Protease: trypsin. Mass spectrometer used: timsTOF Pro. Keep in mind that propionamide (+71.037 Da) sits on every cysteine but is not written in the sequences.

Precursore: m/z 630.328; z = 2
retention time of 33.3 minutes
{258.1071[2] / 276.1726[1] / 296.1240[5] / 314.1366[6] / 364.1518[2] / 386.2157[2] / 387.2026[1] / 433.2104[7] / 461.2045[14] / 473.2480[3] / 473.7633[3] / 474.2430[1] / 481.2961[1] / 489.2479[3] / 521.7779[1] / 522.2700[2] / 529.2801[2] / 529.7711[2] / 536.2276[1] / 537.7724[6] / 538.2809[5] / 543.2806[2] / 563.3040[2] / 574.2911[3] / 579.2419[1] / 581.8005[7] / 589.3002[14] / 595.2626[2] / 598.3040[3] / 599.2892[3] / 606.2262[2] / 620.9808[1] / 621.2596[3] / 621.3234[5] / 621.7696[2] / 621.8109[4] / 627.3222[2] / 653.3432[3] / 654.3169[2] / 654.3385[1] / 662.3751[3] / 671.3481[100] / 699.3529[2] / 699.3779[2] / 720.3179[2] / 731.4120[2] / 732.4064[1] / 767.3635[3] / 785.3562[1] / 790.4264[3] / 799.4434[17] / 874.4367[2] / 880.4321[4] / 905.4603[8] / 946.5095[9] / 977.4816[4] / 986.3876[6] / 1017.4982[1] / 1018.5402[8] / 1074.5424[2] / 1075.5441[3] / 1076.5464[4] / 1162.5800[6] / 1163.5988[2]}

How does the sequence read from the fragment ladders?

The precursor is at m/z 630.328, its charge is 2+, and its neutral mass is 1258.641 Da.

y series, C-terminal end first, starting from the mass of water plus a proton (19.018):
y(n) 386.2157: +367.1979 = residues not identified by this step
y(n) 473.2480: +87.0323 = S
y(n) 574.2911: +101.0431 = T
y(n) 671.3481: +97.0570 = P
y(n) 799.4434: +128.0953 = K
y(n) 946.5095: +147.0661 = F
y(n) 1075.5441: +129.0346 = E
y(n) 1162.5800: +87.0359 = S
The whole peptide (MH+) lies 97.07 above the last y ion, matching P

Beginning at a proton (1.007), read the b ions from the N-terminus:
b(n) 314.1366: +313.1293 = residues not identified by this step
b(n) 461.2045: +147.0679 = F
b(n) 589.3002: +128.0957 = K
b(n) 874.4367: +285.1365 = a gap consistent with E + R, or V + W
From the end of the b ladder to the whole peptide (MH+, less water): 367.20 = residues not identified by this step

Sequence with mass gaps: PSEFKPTS(367.1979 Da).

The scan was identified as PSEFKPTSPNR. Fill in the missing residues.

367.1979 Da is PNR, whose residues add up to 367.197.
Its calculated mass is 1258.631 Da, and the precursor gives 1258.641.

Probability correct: 99%
Marked peaks:
- 386.2157: y3
- 473.2480: y4
- 574.2911: y5
- 671.3481: y6
- 799.4434: y7
- 946.5095: y8
- 473.7633: y8^2
- 1075.5441: y9
- 538.2809: y9^2
- 1162.5800: y10
- 581.8005: y10^2
- 314.1366: b3
- 461.2045: b4
- 589.3002: b5
- 874.4367: b8
- 653.3432: y6-18
- 654.3169: y6-17
- 529.2801: y9-18^2
- 529.7711: y9-17^2
- 296.1240: b3-18
- 433.2104: a4
- 621.3234: prec-18^2
- 621.8109: prec-17^2
- 276.1726: internal FK
- 364.1518: internal SEF
- 1076.5464: y9 13C